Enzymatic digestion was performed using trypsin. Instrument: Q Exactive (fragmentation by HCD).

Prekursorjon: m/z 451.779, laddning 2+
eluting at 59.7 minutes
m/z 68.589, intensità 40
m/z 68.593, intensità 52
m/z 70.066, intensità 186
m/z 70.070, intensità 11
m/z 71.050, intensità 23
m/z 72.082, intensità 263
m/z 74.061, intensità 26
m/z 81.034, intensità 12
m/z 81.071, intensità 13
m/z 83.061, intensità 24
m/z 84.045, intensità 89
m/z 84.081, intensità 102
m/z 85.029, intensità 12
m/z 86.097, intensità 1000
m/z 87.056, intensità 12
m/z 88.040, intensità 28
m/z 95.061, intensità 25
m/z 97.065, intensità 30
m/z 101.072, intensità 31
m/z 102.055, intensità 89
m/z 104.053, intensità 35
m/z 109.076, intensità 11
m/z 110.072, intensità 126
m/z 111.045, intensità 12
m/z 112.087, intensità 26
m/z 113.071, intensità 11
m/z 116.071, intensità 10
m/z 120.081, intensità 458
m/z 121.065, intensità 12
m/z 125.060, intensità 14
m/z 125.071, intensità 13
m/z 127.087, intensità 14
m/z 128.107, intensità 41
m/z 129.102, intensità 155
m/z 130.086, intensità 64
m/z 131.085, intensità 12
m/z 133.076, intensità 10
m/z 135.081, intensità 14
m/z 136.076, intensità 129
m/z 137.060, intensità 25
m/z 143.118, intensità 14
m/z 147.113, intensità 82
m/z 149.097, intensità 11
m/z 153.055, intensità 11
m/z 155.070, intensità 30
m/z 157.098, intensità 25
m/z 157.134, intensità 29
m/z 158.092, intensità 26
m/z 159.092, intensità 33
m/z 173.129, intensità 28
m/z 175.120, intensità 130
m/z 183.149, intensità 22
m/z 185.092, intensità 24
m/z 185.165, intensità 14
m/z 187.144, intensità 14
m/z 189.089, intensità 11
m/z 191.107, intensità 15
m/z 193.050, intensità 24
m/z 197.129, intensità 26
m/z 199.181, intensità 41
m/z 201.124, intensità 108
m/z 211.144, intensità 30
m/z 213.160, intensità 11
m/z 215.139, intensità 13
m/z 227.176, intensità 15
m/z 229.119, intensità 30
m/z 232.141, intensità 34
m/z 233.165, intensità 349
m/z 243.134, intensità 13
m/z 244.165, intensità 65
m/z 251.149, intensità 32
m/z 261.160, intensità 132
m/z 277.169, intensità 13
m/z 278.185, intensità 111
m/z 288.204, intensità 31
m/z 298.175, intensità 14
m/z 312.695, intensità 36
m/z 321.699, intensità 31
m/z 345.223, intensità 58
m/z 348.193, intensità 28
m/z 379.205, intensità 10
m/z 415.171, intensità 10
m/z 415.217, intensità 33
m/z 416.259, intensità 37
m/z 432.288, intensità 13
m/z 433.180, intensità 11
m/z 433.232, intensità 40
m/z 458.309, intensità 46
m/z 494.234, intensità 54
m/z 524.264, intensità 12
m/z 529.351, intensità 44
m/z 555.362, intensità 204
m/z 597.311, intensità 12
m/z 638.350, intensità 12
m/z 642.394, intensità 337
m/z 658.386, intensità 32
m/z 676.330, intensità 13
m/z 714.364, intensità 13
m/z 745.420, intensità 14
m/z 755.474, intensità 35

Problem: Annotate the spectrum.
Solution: 175.12 is y1+ +R | 232.14 is y2+ +G | 345.22 is y3+ +L | 458.31 is y4+ +L | 555.36 is y5+ +P | 278.19 is y5++ | 642.39 is y6+ +S | 321.70 is y6++ | 755.47 is y7+ +L | 261.16 is b2+ +FL | 348.19 is b3+ +S | 158.09 is y1-NH3+ | 312.70 is y6-H2O++ | 233.17 is a2+ | 157.10 is internal SP-CO | 173.13 is internal LS-CO | 183.15 is internal PL-CO | 185.09 is internal SP | 199.18 is internal LL-CO | 201.12 is internal LS | 211.14 is internal PL | 227.18 is internal LL | 298.18 is internal LSP | 70.07 is immonium P | 86.10 is immonium L/I | 112.09 is immonium R-NH3 | 120.08 is immonium F

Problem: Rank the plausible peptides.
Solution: FLSPLLGR
Posterior probability: 99%
Probably mixed in: HGLADLSELQLR, charge 3, m/z 451.25; its peaks: 288.20 is y2+ | 416.26 is y3+ | 494.23 is b5+ | 658.39 is y5+ | 745.42 is y6+